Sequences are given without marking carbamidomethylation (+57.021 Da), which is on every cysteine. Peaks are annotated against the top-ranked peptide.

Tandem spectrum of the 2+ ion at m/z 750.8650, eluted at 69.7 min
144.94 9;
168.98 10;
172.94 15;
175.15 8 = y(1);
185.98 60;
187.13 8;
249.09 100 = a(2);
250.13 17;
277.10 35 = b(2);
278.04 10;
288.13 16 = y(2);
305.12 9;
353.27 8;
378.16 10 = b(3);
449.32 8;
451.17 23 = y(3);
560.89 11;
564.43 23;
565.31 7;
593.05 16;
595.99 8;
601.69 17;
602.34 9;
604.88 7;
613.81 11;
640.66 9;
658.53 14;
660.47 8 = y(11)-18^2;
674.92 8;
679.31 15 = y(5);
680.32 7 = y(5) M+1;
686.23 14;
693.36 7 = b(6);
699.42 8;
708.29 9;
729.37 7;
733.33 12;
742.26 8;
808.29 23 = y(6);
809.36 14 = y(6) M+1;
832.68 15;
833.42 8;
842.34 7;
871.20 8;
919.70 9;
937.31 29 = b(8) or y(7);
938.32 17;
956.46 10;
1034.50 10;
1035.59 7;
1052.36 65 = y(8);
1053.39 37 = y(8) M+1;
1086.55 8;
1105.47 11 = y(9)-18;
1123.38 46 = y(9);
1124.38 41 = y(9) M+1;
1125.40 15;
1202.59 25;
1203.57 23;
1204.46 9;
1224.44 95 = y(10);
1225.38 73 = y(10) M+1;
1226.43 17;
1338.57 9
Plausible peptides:
* YLTADEEDLYIR (99%)
Modifications: none; Calculated mass: 1499.7144 Da; Explained intensity: 55%; Backbone bonds with an ion: 8 of 11; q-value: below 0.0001; Species: Filifactor alocis; Measured neutral mass: 1499.715 Da; Order taken from the database: Y1-L2, D5-E6, D8-L9

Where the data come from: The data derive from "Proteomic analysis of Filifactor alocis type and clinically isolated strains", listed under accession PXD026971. Sample organism: Filifactor alocis. Plate-grown cells (FAA, anaerobic, 3 days) suspended in PBS, digested with PreOmics iST kit; nano-LC C18 (EASY-Spray) 110 min gradient, Orbitrap Fusion DDA, HCD ion trap MS/MS; pooled reference sample for Progenesis label-free quantification. Conditions of this sample: material: cells; medium: fastidious anaerobe agar; time: 3 days; extract: tryptic digest (PreOmics iST). Proteins were subjected to digestion with trypsin. Measured on Orbitrap Fusion (HCD). The fragment scans are low resolution (about ±0.5 m/z).